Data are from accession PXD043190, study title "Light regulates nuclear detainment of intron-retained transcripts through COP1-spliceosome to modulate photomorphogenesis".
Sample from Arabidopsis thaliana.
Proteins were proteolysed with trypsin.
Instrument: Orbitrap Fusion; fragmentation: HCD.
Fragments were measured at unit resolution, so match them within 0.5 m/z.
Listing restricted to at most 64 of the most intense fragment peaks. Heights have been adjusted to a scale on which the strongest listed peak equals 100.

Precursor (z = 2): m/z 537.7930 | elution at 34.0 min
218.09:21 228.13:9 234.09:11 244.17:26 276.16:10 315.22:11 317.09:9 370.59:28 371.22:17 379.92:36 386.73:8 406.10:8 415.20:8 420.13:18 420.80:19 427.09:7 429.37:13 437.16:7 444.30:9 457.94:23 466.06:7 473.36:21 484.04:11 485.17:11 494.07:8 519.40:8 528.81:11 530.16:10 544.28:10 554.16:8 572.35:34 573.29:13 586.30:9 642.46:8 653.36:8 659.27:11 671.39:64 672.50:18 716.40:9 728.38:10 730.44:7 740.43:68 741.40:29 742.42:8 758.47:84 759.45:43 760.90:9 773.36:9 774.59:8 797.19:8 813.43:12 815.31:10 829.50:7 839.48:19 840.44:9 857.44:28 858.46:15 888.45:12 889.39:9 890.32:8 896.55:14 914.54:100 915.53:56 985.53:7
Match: KGASEVVSVGAA (firm, 99%)
PTMs: none
Monoisotopic mass: 1073.5717 Da
Share of listed intensity explained: 59%
Backbone bonds with an ion: 7 of 11
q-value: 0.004
Neutral mass: 1073.571 Da
Order not shown by the fragments: K1-E5
Fragment assignments:
y3+: 218.09
y4+: 317.09
b8++: 379.92
b5+: 473.36
parent-H2O++: 528.81
b6+: 572.35
b6+ M+1: 573.29
b7-H2O+: 653.36
b7+: 671.39
b7+ M+1: 672.50
a8+: 730.44
b8-H2O+: 740.43
b8+: 758.47
b8+ M+1: 759.45
a9+: 829.50
b9-H2O+: 839.48
b9+: 857.44
b9+ M+1: 858.46
b10-H2O+: 896.55
b10+: 914.54
b10+ M+1: 915.53
b11+: 985.53